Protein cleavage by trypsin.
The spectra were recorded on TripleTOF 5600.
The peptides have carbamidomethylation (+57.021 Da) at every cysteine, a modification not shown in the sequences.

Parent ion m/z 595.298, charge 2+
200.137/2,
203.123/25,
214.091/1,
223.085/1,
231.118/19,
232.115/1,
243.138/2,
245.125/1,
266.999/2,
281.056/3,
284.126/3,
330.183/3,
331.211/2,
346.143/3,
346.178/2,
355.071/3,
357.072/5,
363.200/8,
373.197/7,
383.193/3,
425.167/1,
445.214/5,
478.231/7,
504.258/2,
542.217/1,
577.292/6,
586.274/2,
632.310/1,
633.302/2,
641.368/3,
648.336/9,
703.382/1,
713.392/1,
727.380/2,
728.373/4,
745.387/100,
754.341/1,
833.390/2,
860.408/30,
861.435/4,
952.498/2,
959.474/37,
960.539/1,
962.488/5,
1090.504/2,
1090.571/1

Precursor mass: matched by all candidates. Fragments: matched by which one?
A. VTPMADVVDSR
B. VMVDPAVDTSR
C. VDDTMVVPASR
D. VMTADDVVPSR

B: VMVDPAVDTSR.

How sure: confident, 99%
Matched peaks:
y7 745.39
y9 959.47
y8 860.41
a2 203.12
b2 231.12
y6 648.34
y3 363.20
y4 478.23
y7 2+ 373.20
y5 577.29
b4 445.21
int. MVD 346.14
int. VDPA 383.19
b3 330.18
int. DPA 284.13
y3-NH3 346.18
y7-H2O 727.38
y10 1090.50
y2-NH3 245.13